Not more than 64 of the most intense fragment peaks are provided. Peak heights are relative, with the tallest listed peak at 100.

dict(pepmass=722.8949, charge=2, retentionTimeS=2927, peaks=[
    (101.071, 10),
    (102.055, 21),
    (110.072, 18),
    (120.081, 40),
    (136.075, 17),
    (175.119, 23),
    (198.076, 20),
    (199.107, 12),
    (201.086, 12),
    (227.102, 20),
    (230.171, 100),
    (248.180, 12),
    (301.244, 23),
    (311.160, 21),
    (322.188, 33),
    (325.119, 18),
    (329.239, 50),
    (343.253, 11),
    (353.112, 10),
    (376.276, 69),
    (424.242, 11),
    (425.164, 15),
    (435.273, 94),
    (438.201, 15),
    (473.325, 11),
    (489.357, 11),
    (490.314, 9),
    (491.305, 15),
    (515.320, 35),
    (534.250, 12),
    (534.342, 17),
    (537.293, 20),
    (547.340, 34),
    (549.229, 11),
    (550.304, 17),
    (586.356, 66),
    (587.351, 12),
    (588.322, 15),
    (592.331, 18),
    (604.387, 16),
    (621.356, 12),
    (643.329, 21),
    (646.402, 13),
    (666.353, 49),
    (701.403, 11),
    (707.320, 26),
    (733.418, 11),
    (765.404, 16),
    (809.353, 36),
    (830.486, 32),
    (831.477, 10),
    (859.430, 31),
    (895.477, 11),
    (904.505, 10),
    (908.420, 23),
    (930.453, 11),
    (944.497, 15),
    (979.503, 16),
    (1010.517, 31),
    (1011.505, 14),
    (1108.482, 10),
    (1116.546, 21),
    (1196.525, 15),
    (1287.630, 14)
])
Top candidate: (tmt)-VWAPPDDFRI
How sure: very strong, 98%
Close rivals: none
Calculated monoisotopic mass: 1443.7713 Da; Precursor mass error: +2.7 ppm; Explained intensity: 36%; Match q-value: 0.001; Protein: Large ribosomal subunit protein uL13m (Mrpl13, F7FDQ1); Neutral mass: 1443.775 Da; Stretches of unproven order: P4-D6, F8-I10
Ion assignments:
mz,ion
120.081,F immonium
230.171,cleaved tag
301.244,a1
329.239,b1
435.273,y3
515.320,b2
550.304,y4
586.356,b3
859.430,y7
895.477,b6
1010.517,b7
1116.546,y9

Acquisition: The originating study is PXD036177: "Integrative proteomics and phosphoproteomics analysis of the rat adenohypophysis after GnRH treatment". The biological material was derived from Rattus norvegicus. Sample conditions: material: adenohypophysis; multiplexed conditions: negative control and GnRH (gonadorelin) treated. The protease here was trypsin. Acquired on Q Exactive HF with HCD.